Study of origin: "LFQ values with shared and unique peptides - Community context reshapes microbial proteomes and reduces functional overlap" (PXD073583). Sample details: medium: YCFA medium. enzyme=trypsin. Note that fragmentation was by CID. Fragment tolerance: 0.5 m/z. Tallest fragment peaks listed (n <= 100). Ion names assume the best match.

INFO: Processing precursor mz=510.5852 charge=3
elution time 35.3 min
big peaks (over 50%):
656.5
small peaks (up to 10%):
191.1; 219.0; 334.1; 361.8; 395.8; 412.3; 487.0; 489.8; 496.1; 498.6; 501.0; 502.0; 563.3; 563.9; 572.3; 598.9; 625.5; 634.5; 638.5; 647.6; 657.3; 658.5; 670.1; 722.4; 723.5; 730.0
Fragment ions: 722.4 = y6 | 361.8 = y6^2 | 563.3 = y10^2 | 598.9 = y11^2 +A | 656.5 = y12^2 +D | 730.0 = y13^2 +F | 487.0 = y13^3 | 219.0 = b2 +AF | 395.8 = b8-18^2 | 723.5 = y6 isotope
Rank 1: AFDANSTTPIMHPK - 0.99
Modifications: none
Intensity explained: 79%
Bond coverage: 5 of 13
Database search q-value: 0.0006
Source protein: Glutamate synthase (NADPH/NADH) small chain (SAMN02745229_00054, A0A1M5PPK3)